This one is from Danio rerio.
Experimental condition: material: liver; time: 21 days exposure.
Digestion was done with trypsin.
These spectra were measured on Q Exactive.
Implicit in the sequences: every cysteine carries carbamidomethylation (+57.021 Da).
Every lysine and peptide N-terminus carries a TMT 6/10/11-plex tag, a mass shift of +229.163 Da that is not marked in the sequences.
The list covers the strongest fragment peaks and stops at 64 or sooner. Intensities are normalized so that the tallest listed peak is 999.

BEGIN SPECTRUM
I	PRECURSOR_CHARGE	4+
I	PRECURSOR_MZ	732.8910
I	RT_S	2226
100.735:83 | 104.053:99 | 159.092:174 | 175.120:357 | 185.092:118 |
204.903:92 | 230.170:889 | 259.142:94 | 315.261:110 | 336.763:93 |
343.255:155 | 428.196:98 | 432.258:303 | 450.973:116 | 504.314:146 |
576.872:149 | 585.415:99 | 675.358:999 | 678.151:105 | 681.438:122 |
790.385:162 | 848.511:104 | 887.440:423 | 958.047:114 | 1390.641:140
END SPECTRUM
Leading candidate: LKPASGRPLCPSMSTPDGWGVTR - 0.90
PTMs: only the fixed ones
Elemental formula: C122[13C]8H212N34[15N]2O36S2
Monoisotopic mass: 2927.5515 Da
Explained intensity: 78%
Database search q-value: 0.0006
Precursor neutral mass: 2927.535 Da
Annotation: 104.053 -> imm(M) | 159.092 -> imm(W) | 175.120 -> y1+ | 185.092 -> int PS | 230.170 -> intact tag | 259.142 -> y2-NH3+ | 315.261 -> a1+ | 343.255 -> b1+ | 432.258 -> y4+ | 675.358 -> y6+ | 681.438 -> b9-NH3++ | 790.385 -> y7+ | 887.440 -> y8+ | 1390.641 -> y13+